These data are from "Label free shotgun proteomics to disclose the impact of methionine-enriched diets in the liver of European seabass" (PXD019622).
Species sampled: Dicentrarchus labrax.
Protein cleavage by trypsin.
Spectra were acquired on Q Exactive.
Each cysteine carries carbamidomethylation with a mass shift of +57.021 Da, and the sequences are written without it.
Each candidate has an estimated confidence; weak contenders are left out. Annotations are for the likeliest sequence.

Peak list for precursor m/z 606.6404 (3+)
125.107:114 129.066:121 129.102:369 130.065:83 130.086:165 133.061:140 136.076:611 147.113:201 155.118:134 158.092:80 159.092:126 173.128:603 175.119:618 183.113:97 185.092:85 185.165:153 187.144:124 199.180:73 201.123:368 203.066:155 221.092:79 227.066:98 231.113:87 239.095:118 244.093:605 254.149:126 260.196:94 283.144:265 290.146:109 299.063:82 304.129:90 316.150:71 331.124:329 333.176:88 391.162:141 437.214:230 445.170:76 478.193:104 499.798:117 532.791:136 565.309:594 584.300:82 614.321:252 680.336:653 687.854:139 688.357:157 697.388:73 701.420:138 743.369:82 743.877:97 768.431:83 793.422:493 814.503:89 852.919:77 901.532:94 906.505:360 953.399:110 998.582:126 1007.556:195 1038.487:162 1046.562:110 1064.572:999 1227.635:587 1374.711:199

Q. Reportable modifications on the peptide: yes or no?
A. No reportable modification.

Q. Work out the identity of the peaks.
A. 175.119 = y(1) | 290.146 = y(2) | 437.214 = y(3) | 565.309 = y(4) | 680.336 = y(5) | 793.422 = y(6) | 906.505 = y(7) | 1007.556 = y(8) | 1064.572 = y(9) | 532.791 = y(9) 2+ | 1227.635 = y(10) | 614.321 = y(10) 2+ | 1374.711 = y(11) | 687.854 = y(11) 2+ | 852.919 = y(14) 2+ | 201.123 = b(2) | 316.150 = b(3) | 158.092 = y(1)-NH3 | 1046.562 = y(9)-H2O | 743.369 = y(12)-NH3 2+ | 183.113 = b(2)-H2O | 173.128 = a(2) | 203.066 = int(SD) | 221.092 = int(YG) | 244.093 = int(DQ) | 331.124 = int(SDQ) | 391.162 = int(DQF) | 478.193 = int(SDQF) | 136.076 = immonium Y | 688.357 = y(11) 2+ isotope | 743.877 = y(12)-NH3 2+ isotope

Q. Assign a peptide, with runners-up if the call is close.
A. LSDQFYGTLIDKFDR
Estimated confidence: secure
Lower-ranked matches: none
Probably co-isolated: VLPSIVNEVLK [z=2] - 147.113 = y(1) | 260.196 = y(2) | 701.420 = y(6) | 814.503 = y(7) | 901.532 = y(8) | 998.582 = y(9)